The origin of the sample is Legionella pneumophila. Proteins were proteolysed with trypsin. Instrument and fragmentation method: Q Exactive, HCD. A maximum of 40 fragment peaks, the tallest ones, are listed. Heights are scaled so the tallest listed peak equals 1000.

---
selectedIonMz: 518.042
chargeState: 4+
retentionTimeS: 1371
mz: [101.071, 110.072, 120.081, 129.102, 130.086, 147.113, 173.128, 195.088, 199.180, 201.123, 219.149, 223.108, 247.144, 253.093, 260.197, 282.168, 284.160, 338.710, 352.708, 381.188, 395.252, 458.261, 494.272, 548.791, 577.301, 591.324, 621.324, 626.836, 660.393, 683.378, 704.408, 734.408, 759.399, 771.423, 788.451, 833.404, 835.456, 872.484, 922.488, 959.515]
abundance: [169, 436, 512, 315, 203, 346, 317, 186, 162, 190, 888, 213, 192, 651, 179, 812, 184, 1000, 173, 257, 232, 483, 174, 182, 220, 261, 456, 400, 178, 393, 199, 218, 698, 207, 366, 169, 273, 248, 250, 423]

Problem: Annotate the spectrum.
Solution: {"y1 +K": 147.113, "y2 +I": 260.197, "y7": 759.399, "y8 +L": 872.484, "y9 +S": 959.515, "y10^2 +H": 548.791, "y11^2 +G": 577.301, "y12^2 +V": 626.836, "y13^2 +L": 683.378, "b2 +DH": 253.093, "b3 +K": 381.188, "b5 +PI": 591.324, "b6 +I": 704.408, "b6^2": 352.708, "y1-H2O": 129.102, "y1-NH3": 130.086, "imm. Q": 101.071, "imm. H": 110.072}

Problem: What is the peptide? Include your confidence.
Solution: DHKPIILVGHSLGANEQIK
Confidence: 99%
Other contenders: none

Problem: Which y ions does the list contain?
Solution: y1, y2, y7, y8, y9, y10, y11, y12 and y13.

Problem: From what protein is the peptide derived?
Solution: Thioesterase domain-containing protein (JBK99_10455, A0AAQ2I674), residues 119 to 137 (not unique: other genes encoding it, 4).

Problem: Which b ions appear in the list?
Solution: b2, b3, b5 and b6.